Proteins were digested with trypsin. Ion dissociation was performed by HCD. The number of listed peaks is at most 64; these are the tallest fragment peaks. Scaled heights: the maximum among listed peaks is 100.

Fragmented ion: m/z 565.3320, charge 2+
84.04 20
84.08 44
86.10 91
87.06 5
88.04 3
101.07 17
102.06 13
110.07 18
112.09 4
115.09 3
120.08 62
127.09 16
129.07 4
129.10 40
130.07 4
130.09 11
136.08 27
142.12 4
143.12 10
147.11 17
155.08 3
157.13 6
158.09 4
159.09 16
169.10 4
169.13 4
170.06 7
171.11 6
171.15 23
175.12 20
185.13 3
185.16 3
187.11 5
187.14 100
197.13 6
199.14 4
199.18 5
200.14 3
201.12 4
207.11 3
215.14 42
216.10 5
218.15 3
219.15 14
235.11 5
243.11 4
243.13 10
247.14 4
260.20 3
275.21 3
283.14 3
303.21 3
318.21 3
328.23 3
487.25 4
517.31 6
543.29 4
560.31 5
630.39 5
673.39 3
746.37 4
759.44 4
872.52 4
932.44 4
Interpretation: TLLEIGNAK(+43.01)K
Confidence: 70%
Next best: another sequence or form (prob. 30%)
Assignments: imm(E-18) 84.04, imm(K-17) 84.08, imm(L/I) 86.10, imm(N) 87.06, imm(E) 102.06, y1-18 129.10, y1-17 130.09, y1 147.11, a2 187.14, b2-18 197.13, b2 215.14, int. GNA 243.11, y2 318.21, b3 328.23, y5-17 543.29, y5 560.31, y6 673.39